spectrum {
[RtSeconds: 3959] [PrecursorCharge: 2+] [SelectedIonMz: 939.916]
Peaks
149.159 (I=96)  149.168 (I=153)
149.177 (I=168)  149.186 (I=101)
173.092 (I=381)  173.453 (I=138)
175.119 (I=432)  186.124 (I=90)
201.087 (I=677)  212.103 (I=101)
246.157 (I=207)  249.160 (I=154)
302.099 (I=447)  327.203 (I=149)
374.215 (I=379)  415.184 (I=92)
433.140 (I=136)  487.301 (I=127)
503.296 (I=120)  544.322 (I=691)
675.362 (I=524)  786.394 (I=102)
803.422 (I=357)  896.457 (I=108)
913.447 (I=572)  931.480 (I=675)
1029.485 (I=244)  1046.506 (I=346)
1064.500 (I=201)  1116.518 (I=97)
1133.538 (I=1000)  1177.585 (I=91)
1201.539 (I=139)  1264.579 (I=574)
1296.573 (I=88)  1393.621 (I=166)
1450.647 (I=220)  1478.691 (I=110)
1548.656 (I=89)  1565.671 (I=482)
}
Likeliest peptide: AEIDGEMSDQQMGLQAR
Posterior probability: 99%
Other contenders: nothing close
Mods: none | Chemical formula: C74H123N23O30S2 | Calculated monoisotopic mass: 1877.8248 Da | Cleavages seen: 15 of 16 | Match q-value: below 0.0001 | Observed mass: 1877.817 Da
Peak identities:
173.092	a(2)
175.119	y(1)
201.087	b(2)
246.157	y(2)
302.099	DGE internal
374.215	y(3)
415.184	EIDG internal
433.140	DGEM internal
487.301	y(4)
544.322	y(5)
675.362	y(6)
786.394	y(7)-NH3
803.422	y(7)
931.480	y(8)
1029.485	y(9)-NH3
1046.506	y(9)
1116.518	y(10)-NH3
1133.538	y(10)
1264.579	y(11)
1393.621	y(12)
1450.647	y(13)
1548.656	y(14)-NH3
1565.671	y(14)

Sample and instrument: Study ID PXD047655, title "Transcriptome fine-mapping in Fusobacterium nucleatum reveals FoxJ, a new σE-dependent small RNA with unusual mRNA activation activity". Species of origin: Fusobacterium nucleatum subsp. nucleatum ATCC 23726. Conditions of this sample: strain: ATCC 23726; material: cells; genome: NZ_CP028109.1. Peptides were generated by digestion with trypsin. The mass spectrometer used was Orbitrap Fusion, with HCD as the fragmentation method.